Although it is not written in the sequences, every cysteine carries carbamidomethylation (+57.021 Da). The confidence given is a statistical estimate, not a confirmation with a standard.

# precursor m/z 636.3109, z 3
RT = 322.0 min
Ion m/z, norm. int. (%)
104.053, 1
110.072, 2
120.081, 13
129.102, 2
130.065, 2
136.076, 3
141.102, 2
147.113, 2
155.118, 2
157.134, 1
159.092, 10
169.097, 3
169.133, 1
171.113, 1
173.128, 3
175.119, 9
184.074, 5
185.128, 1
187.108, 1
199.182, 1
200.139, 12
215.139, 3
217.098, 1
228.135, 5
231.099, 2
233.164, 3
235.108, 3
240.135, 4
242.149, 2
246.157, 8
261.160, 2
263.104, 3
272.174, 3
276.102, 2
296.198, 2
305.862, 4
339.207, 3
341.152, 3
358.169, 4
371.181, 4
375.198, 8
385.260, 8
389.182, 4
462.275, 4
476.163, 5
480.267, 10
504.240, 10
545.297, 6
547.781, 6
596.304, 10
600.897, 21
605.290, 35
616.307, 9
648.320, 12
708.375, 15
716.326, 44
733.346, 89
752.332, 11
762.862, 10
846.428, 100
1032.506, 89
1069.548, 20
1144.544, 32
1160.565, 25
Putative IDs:
#1 NLSGMLMQWIQTEEAR, 99%
Modified residues: none; Chemical formula: C81H131N23O26S2; Share of listed intensity explained: 65%; Backbone bonds with an ion: 11 of 15; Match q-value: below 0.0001; Organism: Toxoplasma gondii; Neutral mass: 1905.911 Da; Order not shown by the fragments: N1-L2, S3-L6
Annotated peaks: {"104.053": "immonium M", "159.092": "immonium W", "175.119": "y(1)", "200.139": "a(2)", "228.135": "b(2)", "231.099": "TE internal", "242.149": "IQ internal", "246.157": "y(2)", "276.102": "SGM internal", "358.169": "y(3)-NH3", "375.198": "y(3)", "389.182": "LSGM internal", "504.240": "y(4)", "605.290": "y(5)", "616.307": "b(6)", "716.326": "y(6)-NH3", "733.346": "y(6)", "846.428": "y(7)", "1032.506": "y(8)", "1160.565": "y(9)"}

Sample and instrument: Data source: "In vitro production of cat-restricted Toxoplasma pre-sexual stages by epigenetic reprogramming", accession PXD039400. The study covers Homo sapiens and Toxoplasma gondii RH. Protease: trypsin. The mass spectrometer used for acquisition was Q Exactive HF.